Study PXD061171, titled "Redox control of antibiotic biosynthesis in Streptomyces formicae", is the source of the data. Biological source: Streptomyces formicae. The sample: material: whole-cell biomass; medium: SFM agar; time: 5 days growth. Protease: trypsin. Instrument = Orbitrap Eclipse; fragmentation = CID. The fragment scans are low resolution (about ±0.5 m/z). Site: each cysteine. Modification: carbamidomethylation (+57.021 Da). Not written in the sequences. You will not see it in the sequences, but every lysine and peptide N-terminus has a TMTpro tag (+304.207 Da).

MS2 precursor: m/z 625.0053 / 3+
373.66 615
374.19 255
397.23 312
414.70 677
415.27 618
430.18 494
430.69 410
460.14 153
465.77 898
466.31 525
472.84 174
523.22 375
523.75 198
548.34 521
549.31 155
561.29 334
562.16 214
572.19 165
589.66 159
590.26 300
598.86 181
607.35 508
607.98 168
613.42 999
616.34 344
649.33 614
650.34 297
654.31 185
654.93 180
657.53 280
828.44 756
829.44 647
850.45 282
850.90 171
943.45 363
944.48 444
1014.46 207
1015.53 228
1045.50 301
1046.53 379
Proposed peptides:
* ASADPLADPAVTDAVR 90%
Monoisotopic mass: 1871.9913 Da; Cleavages seen: 8 of 15; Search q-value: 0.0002; Source protein: SseB protein N-terminal domain-containing protein (KY5_1399c, A0A291Q4J0); Location: 150-165; Observed mass: 1871.994 Da; Stretches of unproven order: A1-D4, P5-L6, D13-R16
Interpreted peaks: 828.44 -> y8 | 414.70 -> y8^2 | 649.33 -> b4 | 607.35 -> b10^2 | 523.22 -> b8^2 | 943.45 -> y9 | 561.29 -> y5 | 1045.50 -> b8 | 650.34 -> b4 M+1 | 1014.46 -> y10 | 572.19 -> b9^2 | 460.14 -> y4